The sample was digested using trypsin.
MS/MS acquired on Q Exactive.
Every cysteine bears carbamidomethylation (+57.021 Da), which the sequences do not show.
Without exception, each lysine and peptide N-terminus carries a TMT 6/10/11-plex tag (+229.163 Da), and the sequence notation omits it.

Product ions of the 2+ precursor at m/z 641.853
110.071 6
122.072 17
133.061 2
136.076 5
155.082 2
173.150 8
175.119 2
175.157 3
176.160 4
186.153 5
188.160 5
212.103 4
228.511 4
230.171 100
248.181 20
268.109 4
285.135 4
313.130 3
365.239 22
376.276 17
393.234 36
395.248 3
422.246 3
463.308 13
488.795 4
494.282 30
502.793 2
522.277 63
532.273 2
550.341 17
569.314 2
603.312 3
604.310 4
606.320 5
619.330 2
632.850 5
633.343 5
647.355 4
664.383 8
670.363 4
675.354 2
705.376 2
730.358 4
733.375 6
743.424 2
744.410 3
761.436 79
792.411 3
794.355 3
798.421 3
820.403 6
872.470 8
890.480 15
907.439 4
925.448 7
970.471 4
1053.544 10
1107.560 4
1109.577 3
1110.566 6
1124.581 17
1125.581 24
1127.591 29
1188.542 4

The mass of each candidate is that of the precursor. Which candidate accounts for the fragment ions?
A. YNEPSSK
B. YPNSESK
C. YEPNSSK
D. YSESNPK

C
The b and y ion matches total 8 for A, 6 for B, 12 for C and 4 for D.

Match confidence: near certain, 99%
Peaks accounted for: intact tag = 230.171; y5 = 761.436; b2 = 522.277; b1 = 393.234; a2 = 494.282; a1 = 365.239; y3 = 550.341; y1 = 376.276; y6 = 890.480; y2 = 463.308; y4 = 664.383; y6-18 = 872.470; b4 = 733.375; b5 = 820.403; imm Y = 136.076; prec-18^2 = 632.850; prec-17^2 = 633.343; y4-17 = 647.355; b6 = 907.439; internal-PN = 212.103; y5-17 = 744.410; a5 = 792.411; a4 = 705.376; y5-18 = 743.424; b3 = 619.330